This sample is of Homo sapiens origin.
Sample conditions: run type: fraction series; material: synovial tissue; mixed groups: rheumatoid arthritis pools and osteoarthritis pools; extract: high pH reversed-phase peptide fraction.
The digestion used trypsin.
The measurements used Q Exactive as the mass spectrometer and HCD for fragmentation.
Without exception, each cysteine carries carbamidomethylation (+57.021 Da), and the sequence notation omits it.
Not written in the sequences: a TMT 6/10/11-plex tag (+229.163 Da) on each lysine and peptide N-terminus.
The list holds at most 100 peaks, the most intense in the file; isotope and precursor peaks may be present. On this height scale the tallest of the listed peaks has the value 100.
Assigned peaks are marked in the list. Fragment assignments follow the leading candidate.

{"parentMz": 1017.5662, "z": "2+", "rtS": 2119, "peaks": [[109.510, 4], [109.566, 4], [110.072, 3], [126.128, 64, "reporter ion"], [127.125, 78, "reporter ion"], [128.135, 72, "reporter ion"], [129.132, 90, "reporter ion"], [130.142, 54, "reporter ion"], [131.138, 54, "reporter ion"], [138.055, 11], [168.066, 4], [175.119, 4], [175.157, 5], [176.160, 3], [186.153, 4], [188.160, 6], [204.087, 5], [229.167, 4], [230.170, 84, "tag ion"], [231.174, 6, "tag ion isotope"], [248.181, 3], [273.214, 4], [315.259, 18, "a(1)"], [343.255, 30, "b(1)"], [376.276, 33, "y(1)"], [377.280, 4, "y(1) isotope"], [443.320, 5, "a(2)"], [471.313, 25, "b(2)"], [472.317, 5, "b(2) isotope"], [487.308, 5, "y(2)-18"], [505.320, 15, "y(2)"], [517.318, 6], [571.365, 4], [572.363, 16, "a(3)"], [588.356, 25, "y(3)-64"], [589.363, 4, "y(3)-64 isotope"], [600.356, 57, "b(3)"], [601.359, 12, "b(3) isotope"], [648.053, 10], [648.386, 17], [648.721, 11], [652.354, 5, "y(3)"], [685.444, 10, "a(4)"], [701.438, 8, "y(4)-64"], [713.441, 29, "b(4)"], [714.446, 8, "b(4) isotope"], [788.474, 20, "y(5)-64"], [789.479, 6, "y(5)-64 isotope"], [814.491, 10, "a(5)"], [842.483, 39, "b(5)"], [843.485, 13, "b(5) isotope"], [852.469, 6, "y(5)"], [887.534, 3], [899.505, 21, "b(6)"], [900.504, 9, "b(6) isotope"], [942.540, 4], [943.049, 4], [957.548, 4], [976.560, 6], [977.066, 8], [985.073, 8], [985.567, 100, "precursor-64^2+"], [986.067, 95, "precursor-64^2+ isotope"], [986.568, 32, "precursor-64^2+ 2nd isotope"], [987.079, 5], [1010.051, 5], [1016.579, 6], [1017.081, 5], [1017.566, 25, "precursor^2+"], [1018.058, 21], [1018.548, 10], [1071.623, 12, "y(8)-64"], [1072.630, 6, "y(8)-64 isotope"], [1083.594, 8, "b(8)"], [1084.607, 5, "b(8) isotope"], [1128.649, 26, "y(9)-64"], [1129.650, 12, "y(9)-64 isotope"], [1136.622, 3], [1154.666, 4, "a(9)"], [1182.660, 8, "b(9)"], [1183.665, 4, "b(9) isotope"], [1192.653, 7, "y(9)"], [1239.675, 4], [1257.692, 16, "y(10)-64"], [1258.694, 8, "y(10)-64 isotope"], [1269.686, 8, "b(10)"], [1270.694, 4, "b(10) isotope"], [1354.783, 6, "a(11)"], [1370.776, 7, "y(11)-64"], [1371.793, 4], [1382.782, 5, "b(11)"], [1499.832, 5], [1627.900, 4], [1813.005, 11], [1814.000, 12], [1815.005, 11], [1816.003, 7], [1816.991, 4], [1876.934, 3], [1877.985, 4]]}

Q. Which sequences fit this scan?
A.
1. LQEIEGPSVSIM[+15.9949]EK (prob. 99%)

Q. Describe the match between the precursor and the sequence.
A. Theoretical m/z 1017.5633; mass error +2.9 ppm.